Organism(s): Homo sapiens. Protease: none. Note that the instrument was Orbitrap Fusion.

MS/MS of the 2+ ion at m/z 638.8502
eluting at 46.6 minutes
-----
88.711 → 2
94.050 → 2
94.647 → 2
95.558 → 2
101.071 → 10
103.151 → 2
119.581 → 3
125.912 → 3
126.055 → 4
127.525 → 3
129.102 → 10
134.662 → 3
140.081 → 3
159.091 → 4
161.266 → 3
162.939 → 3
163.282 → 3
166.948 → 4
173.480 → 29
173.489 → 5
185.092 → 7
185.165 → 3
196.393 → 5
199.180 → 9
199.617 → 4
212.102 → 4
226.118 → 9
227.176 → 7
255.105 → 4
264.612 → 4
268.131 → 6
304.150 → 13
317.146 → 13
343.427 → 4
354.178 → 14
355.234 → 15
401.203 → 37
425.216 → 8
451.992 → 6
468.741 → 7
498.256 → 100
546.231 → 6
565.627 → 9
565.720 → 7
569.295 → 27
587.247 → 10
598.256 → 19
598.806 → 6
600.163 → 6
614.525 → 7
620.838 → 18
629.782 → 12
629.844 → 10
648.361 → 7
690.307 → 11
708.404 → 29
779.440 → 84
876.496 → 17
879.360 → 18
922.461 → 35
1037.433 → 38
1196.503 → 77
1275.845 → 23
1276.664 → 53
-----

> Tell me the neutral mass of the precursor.
1275.686 Da, the result of (m/z minus 1.00728) times 2.

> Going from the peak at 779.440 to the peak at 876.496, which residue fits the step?
The two peaks differ by 97.056; this matches proline (P), residue mass 97.053.

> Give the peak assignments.
* 498.256 = y5
* 779.440 = b7
* 401.203 = y4
* 922.461 = y9
* 708.404 = b6
* 569.295 = y6
* 876.496 = b8
* 355.234 = b3
* 354.178 = internal QPQ
* 304.150 = y3
* 629.844 = precursor-H2O^2
* 101.071 = immonium Q
* 199.180 = a2
* 226.118 = internal QP
* 425.216 = internal PQQA
* 185.092 = internal PS
* 227.176 = b2

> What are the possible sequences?
1. LLQPQQAPPPST (confidence 0.99)

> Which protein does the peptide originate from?
Sorting nexin-18 (SNX18, Q96RF0), residues 107 to 118.

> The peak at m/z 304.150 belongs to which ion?
Peak at m/z 304.150, assigned y3: the last 3 residues (PST), charge 1+.